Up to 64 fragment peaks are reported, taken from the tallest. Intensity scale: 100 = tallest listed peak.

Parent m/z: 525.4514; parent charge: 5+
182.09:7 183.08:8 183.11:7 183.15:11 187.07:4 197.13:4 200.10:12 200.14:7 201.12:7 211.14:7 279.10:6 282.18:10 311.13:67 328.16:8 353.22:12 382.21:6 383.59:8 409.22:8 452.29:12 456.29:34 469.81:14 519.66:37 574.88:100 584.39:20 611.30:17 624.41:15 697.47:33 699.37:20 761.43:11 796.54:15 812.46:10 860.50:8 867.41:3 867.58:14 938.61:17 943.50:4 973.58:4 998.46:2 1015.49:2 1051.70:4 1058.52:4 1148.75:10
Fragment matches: y5 699.37, y6 812.46, y7 943.50, y8 1058.52, y9^2+ 611.30, b8 1015.49, b3-NH3 353.22, b7-NH3 867.41, b8-NH3 998.46
Call: QLKEQQEMQQMYDMIMQHKR, probability 0.90
PTMs: none
Calculated mass: 2622.2175 Da
Precursor mass error: +1.2 ppm
Share of listed intensity explained: 12%
Cleavages seen: 6 of 19
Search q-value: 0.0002
Neutral mass: 2622.221 Da
Order taken from the database: Q1-M8, Q9-M11, M16-R20
Looks chimeric with: QAQVPLAAVIKPLAR (3+), giving b2 200.10, b3 328.16, y4 456.29, y5 584.39, y6 697.47, y7 796.54, y8 867.58, y9 938.61, y10 1051.70, y11 1148.75

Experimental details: The biological source of the sample is Mus musculus. Sample details: material: nuclear extract; extract: GFP-trap immunoprecipitate. Digestion of the proteins employed trypsin. For these measurements the instrument was Q Exactive HF-X and fragmentation was done by HCD.